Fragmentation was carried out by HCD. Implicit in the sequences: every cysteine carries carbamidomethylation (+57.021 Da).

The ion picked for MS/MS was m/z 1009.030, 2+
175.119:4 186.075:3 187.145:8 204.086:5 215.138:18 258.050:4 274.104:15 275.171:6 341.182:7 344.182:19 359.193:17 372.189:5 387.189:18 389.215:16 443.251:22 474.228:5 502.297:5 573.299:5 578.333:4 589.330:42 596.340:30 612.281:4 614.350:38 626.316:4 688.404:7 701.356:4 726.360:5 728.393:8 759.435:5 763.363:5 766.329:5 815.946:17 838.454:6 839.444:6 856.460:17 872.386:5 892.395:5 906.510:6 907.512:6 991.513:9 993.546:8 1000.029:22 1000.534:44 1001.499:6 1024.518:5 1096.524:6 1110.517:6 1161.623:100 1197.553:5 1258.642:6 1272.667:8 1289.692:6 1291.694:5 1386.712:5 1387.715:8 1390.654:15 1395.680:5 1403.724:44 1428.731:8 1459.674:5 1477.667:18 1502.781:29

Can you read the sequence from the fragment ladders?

At charge 2+, a precursor m/z of 1009.030 gives a neutral mass of 2016.045 Da.

y ladder (C-terminus first), start = water + proton (19.018):
y? 275.171: +256.153 = a gap that could be K + Q
y? 389.215: +114.044 = N
y? 502.297: +113.082 = L/I
y? 589.330: +87.033 = S
y? 688.404: +99.074 = V
y? 759.435: +71.031 = A
y? 906.510: +147.075 = F
y? 993.546: +87.036 = S
y? 1161.623: +168.077 = a gap that could be A + P
y? 1289.692: +128.069 = Q
y? 1403.724: +114.032 = N
y? 1502.781: +99.057 = V
Last y ion to MH+: 514.27 = an unresolved gap

We read the b series from the N-terminus, starting from a proton (1.007):
b? 274.104: +273.097 = a gap that could be C(+57.02) + L/I, or S + W
b? 387.189: +113.085 = L/I
b? 614.350: +227.161 = a gap that could be K + V
b? 728.393: +114.043 = N
b? 856.460: +128.067 = Q
b? 1258.642: +402.182 = an unresolved gap
b? 1428.731: +170.089 = a gap that could be A + V, or G + L/I

b 387.189 plus y 1502.781 differs from the neutral mass plus two protons by 128.09 = K

That gives <273.097>LKVNQ<168.077>SFAVSLN<256.153>; these steps do not settle the rest. I and L are not distinguished.

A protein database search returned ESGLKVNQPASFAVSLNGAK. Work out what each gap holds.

273.097 = ESG (calculated 273.096)
168.077 = PA (calculated 168.090)
256.153 = GAK (calculated 256.154)
Total: 2016.064 Da calculated, 2016.045 Da from the precursor.

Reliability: 90%
Peak labels:
274.104 b3
275.171 y3
359.193 a4
372.189 y4-NH3
387.189 b4
389.215 y4
502.297 y5
573.299 PASFAV internal
589.330 y6
596.340 b6-H2O
614.350 b6
688.404 y7
728.393 b7
759.435 y8
815.946 y16++
838.454 b8-H2O
856.460 b8
906.510 y9
907.512 y9 isotope
993.546 y10
1000.029 precursor-H2O++
1000.534 precursor-NH3++
1161.623 y12
1258.642 b12
1272.667 y13-NH3
1289.692 y13
1386.712 y14-NH3
1387.715 y14-NH3 isotope
1403.724 y14
1428.731 b14
1502.781 y15